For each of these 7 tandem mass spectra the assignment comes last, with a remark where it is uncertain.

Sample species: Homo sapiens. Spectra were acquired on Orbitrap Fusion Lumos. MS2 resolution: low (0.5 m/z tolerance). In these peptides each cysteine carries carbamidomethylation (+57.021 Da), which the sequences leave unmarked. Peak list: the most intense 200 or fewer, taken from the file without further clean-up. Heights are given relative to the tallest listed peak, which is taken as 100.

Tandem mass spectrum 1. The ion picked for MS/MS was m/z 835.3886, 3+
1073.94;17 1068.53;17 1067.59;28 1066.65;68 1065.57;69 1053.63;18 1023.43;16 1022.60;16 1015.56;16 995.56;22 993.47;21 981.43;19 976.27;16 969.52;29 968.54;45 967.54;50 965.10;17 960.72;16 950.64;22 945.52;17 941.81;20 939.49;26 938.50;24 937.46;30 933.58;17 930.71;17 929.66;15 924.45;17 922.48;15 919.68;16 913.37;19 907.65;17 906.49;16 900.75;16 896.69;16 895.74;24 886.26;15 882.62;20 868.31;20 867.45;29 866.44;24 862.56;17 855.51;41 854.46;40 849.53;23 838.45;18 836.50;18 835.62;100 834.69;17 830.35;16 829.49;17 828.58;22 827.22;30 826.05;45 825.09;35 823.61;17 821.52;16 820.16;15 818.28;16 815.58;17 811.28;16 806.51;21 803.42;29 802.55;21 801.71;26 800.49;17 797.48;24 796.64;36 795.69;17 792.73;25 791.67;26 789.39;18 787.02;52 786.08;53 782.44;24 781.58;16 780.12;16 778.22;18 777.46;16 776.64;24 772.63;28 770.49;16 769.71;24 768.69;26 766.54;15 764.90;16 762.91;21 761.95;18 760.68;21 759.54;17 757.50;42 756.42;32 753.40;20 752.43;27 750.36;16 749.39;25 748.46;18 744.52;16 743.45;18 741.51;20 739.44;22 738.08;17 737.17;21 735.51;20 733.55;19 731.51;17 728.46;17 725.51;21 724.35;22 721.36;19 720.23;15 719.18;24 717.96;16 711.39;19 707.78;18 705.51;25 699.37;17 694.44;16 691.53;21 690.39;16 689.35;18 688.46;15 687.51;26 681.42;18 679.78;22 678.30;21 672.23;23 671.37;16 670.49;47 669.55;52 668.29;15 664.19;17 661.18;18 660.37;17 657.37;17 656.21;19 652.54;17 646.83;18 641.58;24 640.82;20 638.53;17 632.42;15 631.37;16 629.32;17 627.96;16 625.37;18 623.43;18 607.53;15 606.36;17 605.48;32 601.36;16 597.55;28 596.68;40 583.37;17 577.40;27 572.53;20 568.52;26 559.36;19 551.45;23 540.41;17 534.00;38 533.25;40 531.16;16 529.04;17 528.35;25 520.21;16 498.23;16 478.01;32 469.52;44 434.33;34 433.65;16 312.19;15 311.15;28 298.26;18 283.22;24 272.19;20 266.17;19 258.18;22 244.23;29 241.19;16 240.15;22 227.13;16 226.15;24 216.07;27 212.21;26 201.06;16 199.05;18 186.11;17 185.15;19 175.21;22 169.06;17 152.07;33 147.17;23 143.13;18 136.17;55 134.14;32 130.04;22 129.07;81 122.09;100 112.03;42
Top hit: not identified

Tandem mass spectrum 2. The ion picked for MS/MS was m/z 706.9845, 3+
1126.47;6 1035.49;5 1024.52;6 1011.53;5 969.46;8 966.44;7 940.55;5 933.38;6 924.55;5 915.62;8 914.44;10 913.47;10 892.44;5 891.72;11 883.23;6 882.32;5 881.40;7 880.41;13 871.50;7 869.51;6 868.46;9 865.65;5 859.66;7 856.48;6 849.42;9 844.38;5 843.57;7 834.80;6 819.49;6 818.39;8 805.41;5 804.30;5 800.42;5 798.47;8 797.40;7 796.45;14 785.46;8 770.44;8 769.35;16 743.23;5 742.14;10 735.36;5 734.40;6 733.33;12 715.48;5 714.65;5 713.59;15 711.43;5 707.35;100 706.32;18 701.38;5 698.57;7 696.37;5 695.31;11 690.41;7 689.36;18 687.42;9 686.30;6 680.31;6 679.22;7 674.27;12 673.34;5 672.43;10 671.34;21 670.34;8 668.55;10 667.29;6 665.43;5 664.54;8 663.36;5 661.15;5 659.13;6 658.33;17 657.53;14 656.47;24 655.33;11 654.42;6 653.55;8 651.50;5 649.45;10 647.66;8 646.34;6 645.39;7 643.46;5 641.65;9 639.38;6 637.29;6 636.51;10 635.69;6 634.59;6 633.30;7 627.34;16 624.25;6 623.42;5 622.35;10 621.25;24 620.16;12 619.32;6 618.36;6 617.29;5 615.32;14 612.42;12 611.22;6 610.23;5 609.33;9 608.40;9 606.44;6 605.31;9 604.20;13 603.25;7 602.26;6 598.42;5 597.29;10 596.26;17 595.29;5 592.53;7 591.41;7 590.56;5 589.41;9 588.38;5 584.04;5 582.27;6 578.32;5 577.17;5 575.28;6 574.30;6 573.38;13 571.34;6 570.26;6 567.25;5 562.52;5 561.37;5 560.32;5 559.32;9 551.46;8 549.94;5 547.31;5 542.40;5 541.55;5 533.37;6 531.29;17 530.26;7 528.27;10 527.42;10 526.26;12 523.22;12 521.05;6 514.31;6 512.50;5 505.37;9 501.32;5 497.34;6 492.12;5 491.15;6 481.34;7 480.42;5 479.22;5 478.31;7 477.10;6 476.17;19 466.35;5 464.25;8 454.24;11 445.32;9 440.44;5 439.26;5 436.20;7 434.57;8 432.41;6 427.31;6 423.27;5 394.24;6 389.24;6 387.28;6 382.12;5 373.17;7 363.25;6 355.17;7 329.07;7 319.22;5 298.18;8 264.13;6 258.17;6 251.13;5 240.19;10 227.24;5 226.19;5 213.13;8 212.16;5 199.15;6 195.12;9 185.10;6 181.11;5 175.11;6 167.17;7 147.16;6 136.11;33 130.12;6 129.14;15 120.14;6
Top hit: no peptide assigned

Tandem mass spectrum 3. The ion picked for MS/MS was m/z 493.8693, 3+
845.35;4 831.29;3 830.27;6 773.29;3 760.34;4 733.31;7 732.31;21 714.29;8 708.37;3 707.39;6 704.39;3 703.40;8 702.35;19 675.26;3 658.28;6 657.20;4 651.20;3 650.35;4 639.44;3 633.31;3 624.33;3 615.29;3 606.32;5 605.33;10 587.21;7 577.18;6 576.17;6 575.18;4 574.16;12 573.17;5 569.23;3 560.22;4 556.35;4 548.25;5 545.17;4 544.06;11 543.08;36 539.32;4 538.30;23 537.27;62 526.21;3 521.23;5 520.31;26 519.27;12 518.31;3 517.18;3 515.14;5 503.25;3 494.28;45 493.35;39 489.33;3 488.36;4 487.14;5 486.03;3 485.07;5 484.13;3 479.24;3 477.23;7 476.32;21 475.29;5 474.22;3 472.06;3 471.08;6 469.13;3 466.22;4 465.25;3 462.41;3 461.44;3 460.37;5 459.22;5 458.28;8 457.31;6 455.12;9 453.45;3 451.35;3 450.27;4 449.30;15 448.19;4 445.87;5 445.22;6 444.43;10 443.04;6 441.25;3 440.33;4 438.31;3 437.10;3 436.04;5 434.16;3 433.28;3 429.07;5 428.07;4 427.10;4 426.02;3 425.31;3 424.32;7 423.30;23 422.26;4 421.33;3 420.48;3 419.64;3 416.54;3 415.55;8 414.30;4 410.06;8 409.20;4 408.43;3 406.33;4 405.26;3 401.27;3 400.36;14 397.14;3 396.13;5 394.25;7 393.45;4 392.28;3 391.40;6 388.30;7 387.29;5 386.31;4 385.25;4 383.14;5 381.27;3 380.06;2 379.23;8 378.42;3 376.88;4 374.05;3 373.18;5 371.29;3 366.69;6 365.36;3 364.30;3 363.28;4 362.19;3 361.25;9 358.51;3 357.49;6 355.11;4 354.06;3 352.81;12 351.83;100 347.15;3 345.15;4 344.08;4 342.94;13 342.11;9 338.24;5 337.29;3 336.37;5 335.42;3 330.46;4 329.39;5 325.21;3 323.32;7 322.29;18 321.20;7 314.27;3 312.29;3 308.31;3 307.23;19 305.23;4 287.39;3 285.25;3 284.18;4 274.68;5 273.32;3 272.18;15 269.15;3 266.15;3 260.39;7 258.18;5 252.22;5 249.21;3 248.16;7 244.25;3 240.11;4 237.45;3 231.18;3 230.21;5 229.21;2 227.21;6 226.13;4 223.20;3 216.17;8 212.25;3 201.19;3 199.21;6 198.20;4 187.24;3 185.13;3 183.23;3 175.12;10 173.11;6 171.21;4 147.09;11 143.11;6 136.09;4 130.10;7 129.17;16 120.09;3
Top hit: SKS(+79.97)CDDGLNTFR 0.90 or S(+79.97)KSCDDGLNTFR 0.10
PTMs: phosphorylation on S3
Labelled peaks under the best match:
y4: 537.27
b4: 543.08
y4-NH3 or b9-H2O²⁺: 520.31
y3: 423.30
y4 M+1: 538.30
b7-H3PO4: 732.31
y2: 322.29
b4²⁺: 272.18
y4-H2O: 519.27
b4 M+1: 544.06
y1: 175.12
y3 M+1: 424.32
b7-H3PO4 M+1: 733.31

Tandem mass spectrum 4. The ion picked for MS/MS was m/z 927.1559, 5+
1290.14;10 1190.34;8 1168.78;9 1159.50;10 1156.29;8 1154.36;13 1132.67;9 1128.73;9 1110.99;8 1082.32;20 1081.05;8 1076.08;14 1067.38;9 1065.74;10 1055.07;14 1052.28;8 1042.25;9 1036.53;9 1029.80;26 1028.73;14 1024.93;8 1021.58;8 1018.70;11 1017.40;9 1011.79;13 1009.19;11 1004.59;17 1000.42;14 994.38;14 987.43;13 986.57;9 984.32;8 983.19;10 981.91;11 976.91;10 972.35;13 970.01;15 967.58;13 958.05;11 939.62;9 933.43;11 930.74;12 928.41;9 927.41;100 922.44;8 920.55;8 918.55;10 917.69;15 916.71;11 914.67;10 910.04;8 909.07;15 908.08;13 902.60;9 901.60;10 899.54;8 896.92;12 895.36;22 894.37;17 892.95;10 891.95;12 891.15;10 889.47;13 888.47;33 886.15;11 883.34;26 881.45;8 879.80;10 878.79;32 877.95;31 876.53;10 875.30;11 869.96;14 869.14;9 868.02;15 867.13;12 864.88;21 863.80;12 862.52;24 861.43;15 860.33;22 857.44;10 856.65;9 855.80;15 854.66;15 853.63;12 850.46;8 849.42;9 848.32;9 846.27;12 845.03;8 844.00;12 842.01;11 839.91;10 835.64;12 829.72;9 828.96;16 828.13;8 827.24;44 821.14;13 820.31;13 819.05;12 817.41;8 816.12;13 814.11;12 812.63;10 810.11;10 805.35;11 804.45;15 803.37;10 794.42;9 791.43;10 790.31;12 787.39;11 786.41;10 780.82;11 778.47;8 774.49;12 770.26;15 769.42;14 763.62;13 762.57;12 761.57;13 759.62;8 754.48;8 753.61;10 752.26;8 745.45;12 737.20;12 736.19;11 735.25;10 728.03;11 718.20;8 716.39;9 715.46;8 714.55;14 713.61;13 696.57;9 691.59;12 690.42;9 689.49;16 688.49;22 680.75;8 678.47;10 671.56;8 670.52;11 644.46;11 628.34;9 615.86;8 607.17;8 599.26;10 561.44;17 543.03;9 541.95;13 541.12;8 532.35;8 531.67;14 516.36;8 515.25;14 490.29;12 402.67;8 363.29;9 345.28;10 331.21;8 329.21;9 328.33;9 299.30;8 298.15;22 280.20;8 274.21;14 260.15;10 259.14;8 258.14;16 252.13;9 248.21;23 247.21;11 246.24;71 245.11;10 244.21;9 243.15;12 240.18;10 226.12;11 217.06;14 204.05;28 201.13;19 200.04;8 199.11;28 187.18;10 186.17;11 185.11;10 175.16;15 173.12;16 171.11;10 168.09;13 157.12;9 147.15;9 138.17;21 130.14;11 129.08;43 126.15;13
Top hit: no confident match

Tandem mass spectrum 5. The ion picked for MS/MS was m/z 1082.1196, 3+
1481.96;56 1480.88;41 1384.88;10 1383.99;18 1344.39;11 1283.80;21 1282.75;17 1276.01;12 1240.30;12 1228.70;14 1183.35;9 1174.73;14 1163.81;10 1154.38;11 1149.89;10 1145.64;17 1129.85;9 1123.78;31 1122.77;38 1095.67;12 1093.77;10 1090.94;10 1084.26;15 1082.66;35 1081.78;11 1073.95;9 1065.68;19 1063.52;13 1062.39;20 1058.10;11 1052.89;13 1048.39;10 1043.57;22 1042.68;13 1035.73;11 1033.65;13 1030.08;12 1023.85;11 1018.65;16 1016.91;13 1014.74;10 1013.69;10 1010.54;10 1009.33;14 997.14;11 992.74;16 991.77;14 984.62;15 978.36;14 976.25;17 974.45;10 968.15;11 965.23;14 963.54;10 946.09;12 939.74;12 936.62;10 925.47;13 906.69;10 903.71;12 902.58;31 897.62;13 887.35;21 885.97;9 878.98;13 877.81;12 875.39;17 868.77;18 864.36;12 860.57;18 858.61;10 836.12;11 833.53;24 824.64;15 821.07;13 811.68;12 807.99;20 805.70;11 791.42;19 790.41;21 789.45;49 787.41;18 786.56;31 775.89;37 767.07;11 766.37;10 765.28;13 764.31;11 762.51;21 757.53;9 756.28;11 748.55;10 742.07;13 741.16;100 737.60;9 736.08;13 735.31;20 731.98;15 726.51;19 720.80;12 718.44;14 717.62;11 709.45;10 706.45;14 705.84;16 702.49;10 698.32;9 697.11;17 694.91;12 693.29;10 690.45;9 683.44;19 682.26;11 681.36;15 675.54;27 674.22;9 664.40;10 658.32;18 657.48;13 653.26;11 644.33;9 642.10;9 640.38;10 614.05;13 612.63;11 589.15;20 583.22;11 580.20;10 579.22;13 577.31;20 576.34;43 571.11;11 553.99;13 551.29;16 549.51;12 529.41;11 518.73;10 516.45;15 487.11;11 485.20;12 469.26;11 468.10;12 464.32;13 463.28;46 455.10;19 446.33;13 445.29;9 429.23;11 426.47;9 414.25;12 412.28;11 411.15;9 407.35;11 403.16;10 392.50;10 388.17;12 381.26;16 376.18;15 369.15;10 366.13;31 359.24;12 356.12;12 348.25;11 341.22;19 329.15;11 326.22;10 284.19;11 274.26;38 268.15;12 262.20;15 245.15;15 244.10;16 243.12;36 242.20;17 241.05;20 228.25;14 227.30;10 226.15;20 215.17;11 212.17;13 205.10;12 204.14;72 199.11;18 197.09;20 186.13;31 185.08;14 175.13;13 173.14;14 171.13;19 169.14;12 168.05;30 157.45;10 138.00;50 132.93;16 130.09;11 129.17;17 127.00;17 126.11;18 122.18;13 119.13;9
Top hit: KPSTDEQTS(+79.97)S(+79.97)AEEDVPTCGYLNVLSNSR 0.65 or KPSTDEQT(+79.97)SS(+79.97)AEEDVPTCGYLNVLSNSR 0.10 or KPSTDEQT(+79.97)S(+79.97)SAEEDVPTCGYLNVLSNSR 0.10
Labelled peaks under the best match:
y13²⁺: 741.16
y7: 789.45
y4: 463.28
y5: 576.34
y13: 1480.88
y10: 1122.77
b13²⁺: 775.89
b7: 786.56
y10 M+1: 1123.78
y8: 902.58
y6: 675.54
b14²⁺: 833.53
b8: 887.35
y5 M+1: 577.31
b2: 226.15
y9: 1065.68
b7 M+1: 787.41
b6: 658.32
y11: 1282.75
y3: 376.18
y2: 262.20
b21²⁺: 1228.70
y4 M+1: 464.32
y1: 175.13
b4: 414.25
y8 M+1: 903.71
b5: 529.41

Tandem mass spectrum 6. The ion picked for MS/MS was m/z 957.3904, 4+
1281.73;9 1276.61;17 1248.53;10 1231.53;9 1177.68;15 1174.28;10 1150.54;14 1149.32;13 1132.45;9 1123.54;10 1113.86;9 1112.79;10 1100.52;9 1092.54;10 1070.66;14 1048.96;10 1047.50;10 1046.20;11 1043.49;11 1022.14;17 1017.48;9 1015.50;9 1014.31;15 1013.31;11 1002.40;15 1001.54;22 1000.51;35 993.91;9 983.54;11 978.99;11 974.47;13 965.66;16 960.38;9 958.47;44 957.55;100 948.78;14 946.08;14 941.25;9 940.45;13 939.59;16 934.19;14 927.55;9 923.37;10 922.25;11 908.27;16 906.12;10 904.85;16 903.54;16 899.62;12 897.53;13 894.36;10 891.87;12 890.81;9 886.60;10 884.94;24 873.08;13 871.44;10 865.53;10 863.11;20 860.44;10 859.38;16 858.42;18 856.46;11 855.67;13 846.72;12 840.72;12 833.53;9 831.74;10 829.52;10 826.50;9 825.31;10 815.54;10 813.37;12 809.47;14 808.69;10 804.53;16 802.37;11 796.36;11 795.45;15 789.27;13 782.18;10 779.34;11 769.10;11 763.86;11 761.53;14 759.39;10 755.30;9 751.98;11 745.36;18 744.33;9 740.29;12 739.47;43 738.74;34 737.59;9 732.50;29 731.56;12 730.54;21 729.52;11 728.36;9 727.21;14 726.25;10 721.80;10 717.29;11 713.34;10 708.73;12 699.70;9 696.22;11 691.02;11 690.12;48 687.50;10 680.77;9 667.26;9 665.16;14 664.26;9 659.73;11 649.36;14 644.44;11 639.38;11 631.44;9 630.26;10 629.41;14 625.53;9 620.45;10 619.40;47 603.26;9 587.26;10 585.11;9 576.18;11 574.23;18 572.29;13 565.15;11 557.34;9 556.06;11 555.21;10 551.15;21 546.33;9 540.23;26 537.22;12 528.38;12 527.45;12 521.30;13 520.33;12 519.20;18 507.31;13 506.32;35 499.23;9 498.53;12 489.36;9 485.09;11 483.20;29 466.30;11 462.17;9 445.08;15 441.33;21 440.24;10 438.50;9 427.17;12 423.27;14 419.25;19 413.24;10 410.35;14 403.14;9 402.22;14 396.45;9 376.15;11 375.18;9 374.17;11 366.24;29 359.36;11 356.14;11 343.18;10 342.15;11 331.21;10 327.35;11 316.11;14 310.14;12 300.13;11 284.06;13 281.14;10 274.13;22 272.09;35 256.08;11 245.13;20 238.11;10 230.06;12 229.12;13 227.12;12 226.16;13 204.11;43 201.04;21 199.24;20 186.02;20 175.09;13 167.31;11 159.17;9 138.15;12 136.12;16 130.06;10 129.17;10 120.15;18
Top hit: AEDEECENDGVGGNLLCS(+79.97)YGTPPDS(+79.97)PGNLLSFPR 0.50 or AEDEECENDGVGGNLLCSYGT(+79.97)PPDS(+79.97)PGNLLSFPR 0.30 or AEDEECENDGVGGNLLCSY(+79.97)GTPPDS(+79.97)PGNLLSFPR 0.15
Labelled peaks under the best match:
y13-H3PO4²⁺ or y12²⁺: 690.12
y5: 619.40
y4: 506.32
y2: 272.09
y9: 1000.51
y13²⁺ or b14²⁺: 738.74
y6: 732.50
y9 M+1: 1001.54
b2: 201.04
b7: 863.11
y3: 419.25
b5: 574.23
imm F: 120.15
y8: 903.54
imm Y: 136.12
b4: 445.08
b3: 316.11
y4 M+1: 507.31
b10: 1149.32
y1: 175.09
y5 M+1: 620.45
b11: 1248.53

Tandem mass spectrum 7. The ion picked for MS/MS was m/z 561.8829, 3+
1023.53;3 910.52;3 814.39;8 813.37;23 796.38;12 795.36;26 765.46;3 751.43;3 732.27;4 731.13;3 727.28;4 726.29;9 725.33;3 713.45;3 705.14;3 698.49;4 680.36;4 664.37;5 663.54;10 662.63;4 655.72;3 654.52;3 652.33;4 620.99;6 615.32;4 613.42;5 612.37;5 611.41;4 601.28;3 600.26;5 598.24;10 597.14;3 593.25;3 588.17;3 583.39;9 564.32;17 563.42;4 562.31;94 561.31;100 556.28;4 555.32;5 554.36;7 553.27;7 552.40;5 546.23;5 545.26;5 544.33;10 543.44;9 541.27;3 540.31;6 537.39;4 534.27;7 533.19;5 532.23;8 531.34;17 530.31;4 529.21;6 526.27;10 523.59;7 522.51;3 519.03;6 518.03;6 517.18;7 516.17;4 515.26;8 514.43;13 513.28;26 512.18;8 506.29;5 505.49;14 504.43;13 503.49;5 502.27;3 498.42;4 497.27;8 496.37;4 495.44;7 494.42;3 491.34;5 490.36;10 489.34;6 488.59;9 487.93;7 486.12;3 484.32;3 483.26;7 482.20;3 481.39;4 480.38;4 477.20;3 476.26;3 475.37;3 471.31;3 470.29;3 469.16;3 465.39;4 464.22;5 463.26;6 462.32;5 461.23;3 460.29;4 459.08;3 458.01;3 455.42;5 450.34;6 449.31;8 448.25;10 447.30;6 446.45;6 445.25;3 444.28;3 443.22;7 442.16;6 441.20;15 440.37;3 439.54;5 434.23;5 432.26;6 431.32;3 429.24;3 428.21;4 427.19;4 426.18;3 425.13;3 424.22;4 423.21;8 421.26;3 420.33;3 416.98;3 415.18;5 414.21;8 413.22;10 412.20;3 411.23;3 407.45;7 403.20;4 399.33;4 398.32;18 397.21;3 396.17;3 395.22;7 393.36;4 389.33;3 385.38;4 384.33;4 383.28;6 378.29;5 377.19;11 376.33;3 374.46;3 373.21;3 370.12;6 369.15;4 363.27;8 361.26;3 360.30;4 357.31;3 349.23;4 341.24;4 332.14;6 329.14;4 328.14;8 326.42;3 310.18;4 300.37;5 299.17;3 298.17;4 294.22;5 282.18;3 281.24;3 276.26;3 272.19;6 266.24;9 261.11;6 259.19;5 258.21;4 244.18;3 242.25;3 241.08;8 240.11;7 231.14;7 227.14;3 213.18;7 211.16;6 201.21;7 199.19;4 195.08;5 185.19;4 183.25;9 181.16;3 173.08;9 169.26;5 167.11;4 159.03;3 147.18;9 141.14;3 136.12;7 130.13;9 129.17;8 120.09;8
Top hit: unassigned